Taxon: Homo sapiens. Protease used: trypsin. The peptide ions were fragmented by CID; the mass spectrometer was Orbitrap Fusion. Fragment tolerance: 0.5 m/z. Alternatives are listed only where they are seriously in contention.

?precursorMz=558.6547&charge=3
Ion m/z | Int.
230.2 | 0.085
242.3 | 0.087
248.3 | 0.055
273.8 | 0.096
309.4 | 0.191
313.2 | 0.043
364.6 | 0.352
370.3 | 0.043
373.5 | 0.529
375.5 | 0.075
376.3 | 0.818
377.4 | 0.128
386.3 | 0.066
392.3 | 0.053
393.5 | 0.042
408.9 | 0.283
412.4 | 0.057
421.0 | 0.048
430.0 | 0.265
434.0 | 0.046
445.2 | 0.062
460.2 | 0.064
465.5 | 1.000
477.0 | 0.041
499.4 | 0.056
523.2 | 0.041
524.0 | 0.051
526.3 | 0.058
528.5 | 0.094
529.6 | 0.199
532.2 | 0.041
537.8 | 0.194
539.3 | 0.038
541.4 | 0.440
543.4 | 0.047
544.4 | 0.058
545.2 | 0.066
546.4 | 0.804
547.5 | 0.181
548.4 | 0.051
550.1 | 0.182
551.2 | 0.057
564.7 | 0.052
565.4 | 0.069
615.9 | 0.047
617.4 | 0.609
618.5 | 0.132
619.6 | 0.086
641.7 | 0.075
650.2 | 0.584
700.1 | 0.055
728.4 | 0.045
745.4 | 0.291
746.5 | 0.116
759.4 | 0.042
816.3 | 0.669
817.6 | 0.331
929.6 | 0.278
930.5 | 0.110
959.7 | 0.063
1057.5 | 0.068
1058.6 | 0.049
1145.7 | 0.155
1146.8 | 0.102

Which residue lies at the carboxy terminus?
The residue is lysine (K).

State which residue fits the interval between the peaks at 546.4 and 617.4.
Difference 71.0, in line with alanine (A) (residue mass 71.0).

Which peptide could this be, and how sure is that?
[TMT6plex]-AEEDAALQAK[Acetyl]K[TMT6plex] 99%

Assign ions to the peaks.
465.5 y6 2+ or b7 2+, 376.3 y1, 546.4 y2, 816.3 b6, 617.4 y3, 650.2 b10 2+, 373.5 b5 2+ or y4 2+, 541.4 b3-H2O, 745.4 y4 or b5, 408.9 b6 2+, 929.6 y6 or b7, 430.0 y5 2+, 529.6 b8 2+, 309.4 y3 2+, 547.5 y2 iso1, 618.5 y3 iso1, 377.4 y1 iso1, 273.8 y2 2+, 1057.5 b8, 1058.6 b8 iso1